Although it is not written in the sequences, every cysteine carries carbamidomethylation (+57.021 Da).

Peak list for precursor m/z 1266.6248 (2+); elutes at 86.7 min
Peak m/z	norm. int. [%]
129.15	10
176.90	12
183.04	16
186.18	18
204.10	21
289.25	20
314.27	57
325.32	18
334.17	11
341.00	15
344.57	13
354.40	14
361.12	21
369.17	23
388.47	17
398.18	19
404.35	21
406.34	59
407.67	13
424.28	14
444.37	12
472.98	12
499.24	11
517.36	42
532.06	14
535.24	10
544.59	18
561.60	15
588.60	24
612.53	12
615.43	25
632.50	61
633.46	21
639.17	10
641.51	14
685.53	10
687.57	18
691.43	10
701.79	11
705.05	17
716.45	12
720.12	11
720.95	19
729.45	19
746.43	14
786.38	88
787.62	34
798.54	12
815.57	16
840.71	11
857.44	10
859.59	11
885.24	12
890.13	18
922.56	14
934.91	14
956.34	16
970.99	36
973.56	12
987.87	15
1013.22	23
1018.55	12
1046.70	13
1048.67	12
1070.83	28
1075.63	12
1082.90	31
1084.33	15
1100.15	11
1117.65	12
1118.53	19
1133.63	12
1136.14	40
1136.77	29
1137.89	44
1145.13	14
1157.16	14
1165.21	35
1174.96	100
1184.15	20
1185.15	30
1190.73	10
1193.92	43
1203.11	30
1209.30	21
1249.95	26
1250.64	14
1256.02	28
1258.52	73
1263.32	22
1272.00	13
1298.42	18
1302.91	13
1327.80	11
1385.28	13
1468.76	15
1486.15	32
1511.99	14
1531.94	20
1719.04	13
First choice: ALGQAFQVADDILDREASPEAMGK (secure)
Modifications: none
Molecular formula: C108H174N30O38S
Monoisotopic mass: 2531.2326 Da
Explained intensity: 27%
Cleavages seen: 13 of 23
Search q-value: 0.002
Observed mass: 2531.235 Da
Peak assignments:
204.10 → y2
406.34 → y4
535.24 → y5
632.50 → y6
1075.63 → y10
1190.73 → y11
1531.94 → y14
859.59 → y16++
1046.70 → y19++
1174.96 → y22++
588.60 → b6
716.45 → b7
815.57 → b8
1165.21 → b22++
1193.92 → b23++
186.18 → y2-H2O
517.36 → y5-H2O
615.43 → y6-NH3
424.28 → b5-NH3
798.54 → b8-NH3
633.46 → y6 M+1

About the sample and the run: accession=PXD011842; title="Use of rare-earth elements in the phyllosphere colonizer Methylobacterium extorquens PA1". Biological source: Methylorubrum extorquens PA1. Sample conditions: strain: PA1; material: bacterial cells. Digested with trypsin. Fragment spectra were generated by HCD and measured on Orbitrap Fusion. Expect fragment mass errors of up to 0.5 m/z.